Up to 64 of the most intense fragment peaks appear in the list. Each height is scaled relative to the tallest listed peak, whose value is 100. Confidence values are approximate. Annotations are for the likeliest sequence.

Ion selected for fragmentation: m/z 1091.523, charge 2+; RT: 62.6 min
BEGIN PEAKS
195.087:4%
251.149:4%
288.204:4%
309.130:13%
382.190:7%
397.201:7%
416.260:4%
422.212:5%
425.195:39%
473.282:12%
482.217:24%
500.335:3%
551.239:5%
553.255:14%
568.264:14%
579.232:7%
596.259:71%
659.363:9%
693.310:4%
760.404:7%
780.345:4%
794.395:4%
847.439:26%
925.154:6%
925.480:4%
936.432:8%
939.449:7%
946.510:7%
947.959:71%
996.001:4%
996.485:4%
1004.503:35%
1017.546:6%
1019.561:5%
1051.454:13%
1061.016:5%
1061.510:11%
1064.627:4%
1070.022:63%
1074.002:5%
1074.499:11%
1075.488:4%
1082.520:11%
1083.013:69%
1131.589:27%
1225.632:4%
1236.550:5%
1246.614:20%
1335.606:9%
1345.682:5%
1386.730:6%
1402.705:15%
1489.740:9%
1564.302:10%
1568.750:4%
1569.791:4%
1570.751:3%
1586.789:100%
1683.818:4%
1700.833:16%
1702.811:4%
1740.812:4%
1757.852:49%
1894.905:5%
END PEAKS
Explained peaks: {"int HG": 195.087, "int IH": 251.149, "y2": 288.204, "int HGN": 309.130, "a3": 397.201, "y4": 416.260, "int IHGN": 422.212, "b3": 425.195, "y5": 473.282, "b4": 482.217, "a5": 568.264, "b5-NH3": 579.232, "b5": 596.259, "y6": 659.363, "b6": 693.310, "y7": 760.404, "b7": 780.345, "y8": 847.439, "b9": 936.432, "y19-NH3^2+": 939.449, "y9": 946.510, "y19^2+": 947.959, "y20^2+": 1004.503, "y10": 1017.546, "b10": 1051.454, "p-H2O^2+": 1082.520, "p-NH3^2+": 1083.013, "y11": 1131.589, "b12": 1236.550, "y12": 1246.614, "b13": 1335.606, "y13": 1345.682, "y14": 1402.705, "y15": 1489.740, "y16": 1586.789, "y17-NH3": 1683.818, "y17": 1700.833, "y18-NH3": 1740.812, "y18": 1757.852, "y19": 1894.905}
Peptide call: [+43.0058]-MIHGNPSGVDNAVSTWGGALR
How sure: confident
Modifications: carbamylation on the N-terminus | Chemical formula: C92H144N30O30S | Monoisotopic mass: 2181.0385 Da | Matched intensity: 79% | Backbone bonds with an ion: 18 of 20 | Order not shown by the fragments: G18-A19, L20-R21

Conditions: The sample comes from Homo sapiens. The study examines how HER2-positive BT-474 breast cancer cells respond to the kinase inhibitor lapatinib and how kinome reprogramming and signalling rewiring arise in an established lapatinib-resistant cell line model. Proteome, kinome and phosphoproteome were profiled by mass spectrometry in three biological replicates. Sample conditions: strain: BT-474; material: cultured breast cancer cells; extract: full proteome, hydrophilic strong anion exchange fractionation; fraction: 5. Digestion: trypsin. Fragmentation type: HCD.